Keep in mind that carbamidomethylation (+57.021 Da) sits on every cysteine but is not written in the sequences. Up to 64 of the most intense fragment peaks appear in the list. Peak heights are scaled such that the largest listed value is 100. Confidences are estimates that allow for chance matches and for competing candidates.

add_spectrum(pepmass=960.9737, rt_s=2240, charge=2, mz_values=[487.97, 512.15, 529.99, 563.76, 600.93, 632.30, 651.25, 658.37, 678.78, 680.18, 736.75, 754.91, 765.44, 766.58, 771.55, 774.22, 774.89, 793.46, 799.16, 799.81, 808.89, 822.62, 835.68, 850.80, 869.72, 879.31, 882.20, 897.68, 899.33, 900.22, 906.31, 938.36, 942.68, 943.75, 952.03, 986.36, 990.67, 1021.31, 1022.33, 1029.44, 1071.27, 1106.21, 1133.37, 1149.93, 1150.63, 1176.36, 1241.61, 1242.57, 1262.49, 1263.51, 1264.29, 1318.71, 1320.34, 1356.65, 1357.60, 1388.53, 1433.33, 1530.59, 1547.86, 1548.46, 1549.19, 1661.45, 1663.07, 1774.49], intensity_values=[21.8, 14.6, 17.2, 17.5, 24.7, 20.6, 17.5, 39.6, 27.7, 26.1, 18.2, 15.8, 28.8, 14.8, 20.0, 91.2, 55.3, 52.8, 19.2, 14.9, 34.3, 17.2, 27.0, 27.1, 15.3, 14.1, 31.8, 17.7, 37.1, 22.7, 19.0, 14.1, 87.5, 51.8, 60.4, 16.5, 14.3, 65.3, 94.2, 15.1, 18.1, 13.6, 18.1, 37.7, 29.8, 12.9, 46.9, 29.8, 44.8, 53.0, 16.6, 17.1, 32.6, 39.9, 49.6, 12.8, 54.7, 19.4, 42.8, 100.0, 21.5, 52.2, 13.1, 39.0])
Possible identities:
1) YGN[Deamidated]NDDRADQIGIDLLK (0.80)
2) YGNN[Deamidated]DDRADQIGIDLLK (0.10)
3) YGNNDDRADQ[Deamidated]IGIDLLK (0.05)
The fragments leave the site open.
From protein: Formate acetyltransferase (C8U37_10827, A0A2T5IKY9); Precursor neutral mass: 1919.933 Da
Fragment assignments for the leading candidate: {"y4": 487.97, "b11^2": 632.30, "y6": 658.37, "y12^2": 678.78, "b6": 680.18, "y7": 771.55, "b14^2": 774.89, "y14^2": 793.46, "y15^2": 850.80, "y8": 899.33, "y8 M+1": 900.22, "p-H2O^2": 952.03, "b9": 1022.33, "b10-NH3": 1133.37, "y11": 1241.61, "y11 M+1": 1242.57, "b11": 1263.51, "b12": 1320.34, "y12": 1356.65, "b13": 1433.33, "b14-H2O": 1530.59, "b14": 1548.46, "b15": 1661.45, "b16": 1774.49}

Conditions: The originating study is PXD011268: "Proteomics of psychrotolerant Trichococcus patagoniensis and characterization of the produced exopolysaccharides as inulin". The sample derives from Trichococcus patagoniensis. The sample: strain: DSM 18806T; material: cells; treatment: growth at 30 °C; extract: French press lysate, in-gel tryptic digest; fraction: gel slice a. enzyme=trypsin. The fragmentation method was CID, and the measurements were made on LTQ Orbitrap. Low-resolution MS/MS; allow 0.5 m/z on fragment masses.